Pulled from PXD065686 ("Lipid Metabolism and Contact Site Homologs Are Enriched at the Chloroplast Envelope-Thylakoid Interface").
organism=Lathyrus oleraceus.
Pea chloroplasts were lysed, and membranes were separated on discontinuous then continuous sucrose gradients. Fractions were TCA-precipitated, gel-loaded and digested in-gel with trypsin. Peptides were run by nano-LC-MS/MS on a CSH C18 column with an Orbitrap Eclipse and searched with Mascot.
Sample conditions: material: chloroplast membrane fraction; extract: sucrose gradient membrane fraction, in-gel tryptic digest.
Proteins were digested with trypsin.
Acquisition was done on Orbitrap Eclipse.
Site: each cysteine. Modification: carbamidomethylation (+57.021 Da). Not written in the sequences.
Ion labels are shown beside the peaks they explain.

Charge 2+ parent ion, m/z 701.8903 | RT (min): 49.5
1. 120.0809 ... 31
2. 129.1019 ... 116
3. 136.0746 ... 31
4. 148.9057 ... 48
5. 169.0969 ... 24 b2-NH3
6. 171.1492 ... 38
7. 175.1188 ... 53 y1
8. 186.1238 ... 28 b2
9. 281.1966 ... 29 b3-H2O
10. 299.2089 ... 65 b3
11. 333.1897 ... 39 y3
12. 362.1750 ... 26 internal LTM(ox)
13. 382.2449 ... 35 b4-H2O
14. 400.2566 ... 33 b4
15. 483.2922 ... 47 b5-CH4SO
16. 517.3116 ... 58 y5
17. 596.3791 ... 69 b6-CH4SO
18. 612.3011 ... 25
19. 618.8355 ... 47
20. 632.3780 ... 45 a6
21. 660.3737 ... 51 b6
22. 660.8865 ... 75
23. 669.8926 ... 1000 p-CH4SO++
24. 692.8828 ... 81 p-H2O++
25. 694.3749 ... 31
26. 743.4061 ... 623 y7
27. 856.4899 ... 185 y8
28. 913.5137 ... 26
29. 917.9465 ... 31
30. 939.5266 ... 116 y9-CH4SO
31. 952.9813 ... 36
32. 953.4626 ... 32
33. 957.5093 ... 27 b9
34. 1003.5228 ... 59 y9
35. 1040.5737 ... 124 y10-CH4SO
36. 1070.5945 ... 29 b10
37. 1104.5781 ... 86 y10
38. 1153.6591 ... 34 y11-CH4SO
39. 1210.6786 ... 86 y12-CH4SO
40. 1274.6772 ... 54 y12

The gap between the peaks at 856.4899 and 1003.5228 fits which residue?
It works out to 147.0329, which fits methionine (M) with oxidation (residue mass 147.0354).

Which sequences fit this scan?
KGLTM(ox)LPEAISAR
Confidence: very high, 99%